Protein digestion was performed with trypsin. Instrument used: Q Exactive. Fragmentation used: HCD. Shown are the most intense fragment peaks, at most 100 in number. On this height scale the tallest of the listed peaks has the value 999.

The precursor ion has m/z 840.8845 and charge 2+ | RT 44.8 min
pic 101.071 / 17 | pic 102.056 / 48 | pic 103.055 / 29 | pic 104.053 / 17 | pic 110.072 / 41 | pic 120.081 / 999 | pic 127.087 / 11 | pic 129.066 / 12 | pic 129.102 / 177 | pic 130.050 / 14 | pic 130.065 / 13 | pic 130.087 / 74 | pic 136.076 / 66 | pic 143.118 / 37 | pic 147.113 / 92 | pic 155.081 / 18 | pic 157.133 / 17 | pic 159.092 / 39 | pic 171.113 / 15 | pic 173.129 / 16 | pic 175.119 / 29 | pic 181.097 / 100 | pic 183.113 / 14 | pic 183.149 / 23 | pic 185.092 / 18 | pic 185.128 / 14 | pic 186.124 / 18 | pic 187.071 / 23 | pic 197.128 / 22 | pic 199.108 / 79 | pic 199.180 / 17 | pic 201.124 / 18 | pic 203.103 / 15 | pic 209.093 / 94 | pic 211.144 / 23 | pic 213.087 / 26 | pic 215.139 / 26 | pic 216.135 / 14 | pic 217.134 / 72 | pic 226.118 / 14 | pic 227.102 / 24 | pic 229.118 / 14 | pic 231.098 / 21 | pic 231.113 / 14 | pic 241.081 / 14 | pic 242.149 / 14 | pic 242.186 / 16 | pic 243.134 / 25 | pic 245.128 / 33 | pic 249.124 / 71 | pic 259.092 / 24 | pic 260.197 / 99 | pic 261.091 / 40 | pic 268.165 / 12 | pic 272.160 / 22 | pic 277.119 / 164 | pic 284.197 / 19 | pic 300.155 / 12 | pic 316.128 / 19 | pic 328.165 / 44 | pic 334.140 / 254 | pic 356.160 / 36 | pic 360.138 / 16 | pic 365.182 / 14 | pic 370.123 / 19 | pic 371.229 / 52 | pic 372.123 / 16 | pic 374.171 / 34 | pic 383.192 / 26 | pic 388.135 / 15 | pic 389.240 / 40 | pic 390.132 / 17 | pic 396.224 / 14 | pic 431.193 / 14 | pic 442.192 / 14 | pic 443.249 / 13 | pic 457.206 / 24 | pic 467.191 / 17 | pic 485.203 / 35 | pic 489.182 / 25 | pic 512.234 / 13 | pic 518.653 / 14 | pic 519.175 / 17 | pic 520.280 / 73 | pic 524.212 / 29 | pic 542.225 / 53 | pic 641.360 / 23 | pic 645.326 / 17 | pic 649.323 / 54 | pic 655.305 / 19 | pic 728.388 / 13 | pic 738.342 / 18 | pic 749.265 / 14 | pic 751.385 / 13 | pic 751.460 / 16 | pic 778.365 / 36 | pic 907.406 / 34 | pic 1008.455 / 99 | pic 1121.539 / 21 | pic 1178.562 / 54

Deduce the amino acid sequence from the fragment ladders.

For precursor m/z 840.8845 and charge 2+: neutral mass 1679.754 Da.

With water plus a proton (19.018) as the starting point, the y ladder from the C-terminus reads:
y1 147.113: +128.095 = K
y2 260.197: +113.084 = L/I
y3 389.240: +129.043 = E
y4 520.280: +131.040 = M
y5 649.323: +129.043 = E
y6 778.365: +129.042 = E
y7 907.406: +129.041 = E
y8 1008.455: +101.049 = T
y9 1121.539: +113.084 = L/I
y10 1178.562: +57.023 = G
Going from the last y ion to the whole peptide (MH+): 502.20 = a gap of unknown composition

We read the b series from the N-terminus, starting from a proton (1.007):
b2 227.102: +226.095 = tentatively E + P, order unknown
b3 374.171: +147.069 = F

Between the cleavages of b 374.171 and y 1178.562, by the precursor mass: 129.04 = E

That gives <226.095>FEGLTEEEMELK; these steps do not settle the rest. L is written for L/I.

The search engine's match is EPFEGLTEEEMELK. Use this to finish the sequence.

EP accounts for the 226.095 gap (calc. 226.095).
Total: 1679.760 Da calculated, 1679.754 Da from the precursor.

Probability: 99%
Interpreted peaks: a1 = 102.056 | immonium M = 104.053 | immonium F = 120.081 | y1-H2O = 129.102 | y1-NH3 = 130.087 | internal GL-CO = 143.118 | y1 = 147.113 | internal GL = 171.113 | internal EG = 187.071 | internal LT-H2O = 197.128 | a2 = 199.108 | internal TE-CO = 203.103 | b2-H2O = 209.093 | internal TE-H2O = 213.087 | internal LT = 215.139 | internal PF-CO = 217.134 | b2 = 227.102 | internal TE = 231.098 | internal EE-H2O = 241.081 | y2-H2O = 242.186 | internal EL = 243.134 | internal PF = 245.128 | internal FE-CO = 249.124 | internal EE = 259.092 | y2 = 260.197 | internal EM = 261.091 | internal GLT = 272.160 | internal FE = 277.119 | internal EGL = 300.155 | internal FEG-H2O = 316.128 | internal FEG = 334.140 | b3-H2O = 356.160 | internal TEE = 360.138 | internal EEE-H2O = 370.123 | y3-H2O = 371.229 | internal EEM-H2O = 372.123 | b3 = 374.171 | internal EEE = 388.135 | y3 = 389.240 | internal EEM = 390.132 | internal PFEG = 431.193 | b4-H2O = 485.203 | internal TEEE = 489.182 | internal EEEM = 519.175 | y4 = 520.280 | b5-H2O = 542.225 | internal PFEGLT = 645.326 | y5 = 649.323 | b6-H2O = 655.305 | y6 = 778.365 | y7 = 907.406 | y8 = 1008.455 | y9 = 1121.539 | y10 = 1178.562